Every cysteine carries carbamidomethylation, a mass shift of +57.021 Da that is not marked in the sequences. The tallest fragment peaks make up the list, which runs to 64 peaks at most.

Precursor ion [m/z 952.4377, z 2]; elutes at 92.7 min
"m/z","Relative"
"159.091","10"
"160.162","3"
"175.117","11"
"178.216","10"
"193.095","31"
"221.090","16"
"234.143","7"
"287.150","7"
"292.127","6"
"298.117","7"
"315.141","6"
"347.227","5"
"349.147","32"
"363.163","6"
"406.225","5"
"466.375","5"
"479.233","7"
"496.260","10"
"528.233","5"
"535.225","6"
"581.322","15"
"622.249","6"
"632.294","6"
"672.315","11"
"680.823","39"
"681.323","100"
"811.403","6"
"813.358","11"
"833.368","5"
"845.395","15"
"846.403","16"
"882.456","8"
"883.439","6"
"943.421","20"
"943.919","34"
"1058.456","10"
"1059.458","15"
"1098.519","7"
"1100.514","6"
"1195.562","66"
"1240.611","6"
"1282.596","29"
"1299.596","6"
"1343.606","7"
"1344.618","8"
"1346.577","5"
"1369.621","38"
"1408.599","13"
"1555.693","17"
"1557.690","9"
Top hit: GYQWSSPSEATESFLSK
Confidence in the match: 0.99
Mods: none
Molecular formula: C85H122N20O30
Monoisotopic mass: 1902.8636 Da
Intensity explained: 51%
Cleavages seen: 11 of 16
Protein match: Acyl-coenzyme A diphosphatase NUDT19 (NUDT19, A8MXV4)
Residues: 236-252
Observed mass: 1902.861 Da
What each peak is: 159.091 = immonium W, 193.095 = a2, 221.090 = b2, 234.143 = y2, 287.150 = internal QW-28, 292.127 = internal YQ, 315.141 = internal QW, 347.227 = y3, 349.147 = b3, 535.225 = b4, 581.322 = y5, 622.249 = b5, 811.403 = y7, 833.368 = y15-18^2, 882.456 = y8, 943.421 = precursor-18^2, 943.919 = precursor-17^2, 1098.519 = y10, 1195.562 = y11, 1282.596 = y12, 1369.621 = y13, 1555.693 = y14

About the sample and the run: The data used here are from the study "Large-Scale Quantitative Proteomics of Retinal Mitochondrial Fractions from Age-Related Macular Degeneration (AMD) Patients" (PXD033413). Source organism: Homo sapiens. Experimental condition: material: retinal pigment epithelium, organelle-enriched fraction; clinical group: early AMD (Minnesota Grading System stage 2). Protein digestion was performed with trypsin. Spectrometer: Orbitrap Fusion Lumos.